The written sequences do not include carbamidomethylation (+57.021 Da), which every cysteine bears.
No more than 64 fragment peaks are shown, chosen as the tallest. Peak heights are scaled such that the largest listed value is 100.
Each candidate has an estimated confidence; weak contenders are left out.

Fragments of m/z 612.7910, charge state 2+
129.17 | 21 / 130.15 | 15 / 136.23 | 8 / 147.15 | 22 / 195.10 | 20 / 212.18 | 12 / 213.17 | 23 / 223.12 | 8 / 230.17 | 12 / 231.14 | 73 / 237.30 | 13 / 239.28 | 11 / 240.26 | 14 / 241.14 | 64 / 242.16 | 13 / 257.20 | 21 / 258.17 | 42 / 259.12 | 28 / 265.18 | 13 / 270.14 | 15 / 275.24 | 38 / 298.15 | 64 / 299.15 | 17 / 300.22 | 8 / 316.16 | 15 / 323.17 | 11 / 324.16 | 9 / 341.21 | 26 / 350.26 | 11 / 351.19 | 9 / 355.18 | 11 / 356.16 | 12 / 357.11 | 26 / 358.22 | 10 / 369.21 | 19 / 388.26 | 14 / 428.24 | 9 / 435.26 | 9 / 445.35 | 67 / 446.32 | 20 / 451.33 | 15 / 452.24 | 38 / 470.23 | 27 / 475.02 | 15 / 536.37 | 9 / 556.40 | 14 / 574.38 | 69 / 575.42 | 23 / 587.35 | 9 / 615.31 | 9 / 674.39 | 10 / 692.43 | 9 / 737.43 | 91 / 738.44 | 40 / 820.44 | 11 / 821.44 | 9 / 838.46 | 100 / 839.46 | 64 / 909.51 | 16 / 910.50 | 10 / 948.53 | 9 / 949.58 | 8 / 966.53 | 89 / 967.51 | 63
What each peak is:
- 838.46: y7
- 737.43: y6
- 966.53: y9
- 231.14: a2
- 574.38: y5
- 445.35: y4
- 298.15: b3-H2O
- 241.14: b2-H2O
- 839.46: y7 M+1
- 967.51: y9 M+1
- 258.17: y2-NH3
- 738.44: y6 M+1
- 275.24: y2
- 259.12: b2
- 470.23: b5-H2O
- 575.42: y5 M+1
- 147.15: y1
- 257.20: y2-H2O
- 129.17: y1-H2O
- 446.32: y4 M+1
- 369.21: b4-H2O
- 909.51: y8
- 316.16: b3
- 388.26: y3
- 820.44: y7-H2O
- 910.50: y8 M+1
- 948.53: y9-H2O
- 428.24: y4-NH3
- 136.23: immonium Y
Match: EEGATYEGIQK [99%]
Modified residues: none
Theoretical neutral mass: 1223.5670 Da
Mass error: +0.4 ppm
Matched intensity: 71%
Bond coverage: 9 of 10
Peptide ends: one end was not made by the enzyme
Order not fixed by the main ion series: none

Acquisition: Sample species: Homo sapiens. Protein digestion was performed with trypsin. Note that the data were acquired on Orbitrap Fusion with HCD fragmentation. Fragment masses are of low resolution, good to about 0.5 m/z.